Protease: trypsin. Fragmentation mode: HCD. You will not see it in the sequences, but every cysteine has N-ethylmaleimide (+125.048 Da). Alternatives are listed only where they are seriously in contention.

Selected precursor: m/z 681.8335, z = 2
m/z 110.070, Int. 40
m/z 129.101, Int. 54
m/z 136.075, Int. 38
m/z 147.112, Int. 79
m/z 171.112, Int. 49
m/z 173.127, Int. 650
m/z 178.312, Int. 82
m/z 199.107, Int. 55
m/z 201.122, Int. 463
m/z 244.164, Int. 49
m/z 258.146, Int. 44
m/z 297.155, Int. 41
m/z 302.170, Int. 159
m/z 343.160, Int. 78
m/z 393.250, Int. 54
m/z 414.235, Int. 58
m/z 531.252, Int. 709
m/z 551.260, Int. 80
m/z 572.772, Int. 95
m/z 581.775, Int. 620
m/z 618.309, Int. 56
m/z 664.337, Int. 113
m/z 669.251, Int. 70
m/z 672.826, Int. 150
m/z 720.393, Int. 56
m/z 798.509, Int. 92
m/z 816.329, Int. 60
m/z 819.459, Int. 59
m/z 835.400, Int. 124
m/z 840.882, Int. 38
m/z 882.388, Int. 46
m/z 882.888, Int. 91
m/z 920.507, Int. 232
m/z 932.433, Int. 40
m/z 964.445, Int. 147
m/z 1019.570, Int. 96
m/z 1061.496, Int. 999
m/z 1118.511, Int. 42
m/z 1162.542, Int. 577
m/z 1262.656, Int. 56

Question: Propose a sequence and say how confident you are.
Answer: TVTPECVDFVK
Probability: 0.99

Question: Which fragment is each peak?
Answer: 147.112 = y1, 393.250 = y3, 835.400 = y6, 964.445 = y7, 1061.496 = y8, 531.252 = y8++, 1162.542 = y9, 581.775 = y9++, 201.122 = b2, 302.170 = b3, 129.101 = y1-H2O, 572.772 = y9-H2O++, 173.127 = a2, 672.826 = parent-H2O++, 171.112 = TP-CO internal, 199.107 = TP internal, 669.251 = PECVD internal

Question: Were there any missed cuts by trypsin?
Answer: Missed sites: 0.

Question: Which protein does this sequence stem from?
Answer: RHTO0S18e01684g1_1 (RHTO0S_18e01684g, A0A061BN77, Rhodotorula toruloides), residues 495 to 505 (not unique: other genes encoding it, 3).

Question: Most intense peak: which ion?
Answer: m/z 1061.496 is identified as y8, representing the last 8 residues (PECVDFVK), charge 1+.

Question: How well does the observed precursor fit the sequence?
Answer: The mass error is -0.9 ppm, as the calculated m/z is 681.8341.